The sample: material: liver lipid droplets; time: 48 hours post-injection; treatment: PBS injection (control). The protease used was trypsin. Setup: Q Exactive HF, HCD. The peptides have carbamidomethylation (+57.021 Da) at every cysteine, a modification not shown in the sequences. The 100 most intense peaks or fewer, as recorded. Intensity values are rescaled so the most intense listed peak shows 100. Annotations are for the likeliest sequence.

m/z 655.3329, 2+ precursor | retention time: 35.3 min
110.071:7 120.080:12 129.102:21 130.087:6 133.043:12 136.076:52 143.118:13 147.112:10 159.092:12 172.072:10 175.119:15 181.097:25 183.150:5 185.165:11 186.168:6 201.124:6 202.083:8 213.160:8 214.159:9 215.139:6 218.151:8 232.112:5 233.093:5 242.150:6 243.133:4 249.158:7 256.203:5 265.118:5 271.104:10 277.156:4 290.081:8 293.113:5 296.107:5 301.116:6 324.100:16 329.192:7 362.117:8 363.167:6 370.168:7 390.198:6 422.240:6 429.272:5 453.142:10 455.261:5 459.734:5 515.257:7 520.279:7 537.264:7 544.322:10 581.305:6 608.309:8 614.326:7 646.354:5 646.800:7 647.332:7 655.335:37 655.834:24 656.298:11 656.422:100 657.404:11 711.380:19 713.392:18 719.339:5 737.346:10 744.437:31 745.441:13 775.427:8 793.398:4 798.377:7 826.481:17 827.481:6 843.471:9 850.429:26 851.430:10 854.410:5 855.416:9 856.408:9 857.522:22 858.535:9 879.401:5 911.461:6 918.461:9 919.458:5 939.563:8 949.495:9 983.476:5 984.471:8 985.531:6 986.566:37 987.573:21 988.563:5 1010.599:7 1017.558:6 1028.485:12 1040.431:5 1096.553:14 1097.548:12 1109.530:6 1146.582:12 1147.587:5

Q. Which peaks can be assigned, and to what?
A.
m/z 175.12: y1
m/z 544.32: y4
m/z 657.40: y5
m/z 744.44: y6
m/z 857.52: y7
m/z 986.57: y8
m/z 1146.58: y9
m/z 324.10: b2
m/z 453.14: b3
m/z 296.11: a2
m/z 655.34: parent++
m/z 133.04: immonium C(cam)
m/z 136.08: immonium Y
m/z 655.83: parent++ M+1
m/z 745.44: y6 M+1
m/z 987.57: y8 M+1
m/z 1147.59: y9 M+1

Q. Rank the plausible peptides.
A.
- YCELSIQLQR (99%)

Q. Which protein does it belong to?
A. DEP domain-containing protein (zgc:152951, A0A8D3A5K2), residues 277 to 286 (other genes whose proteins hold it: 2).

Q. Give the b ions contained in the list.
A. b2 and b3.

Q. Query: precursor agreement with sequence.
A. Error in ppm: +1.2 (calculated m/z 655.3321).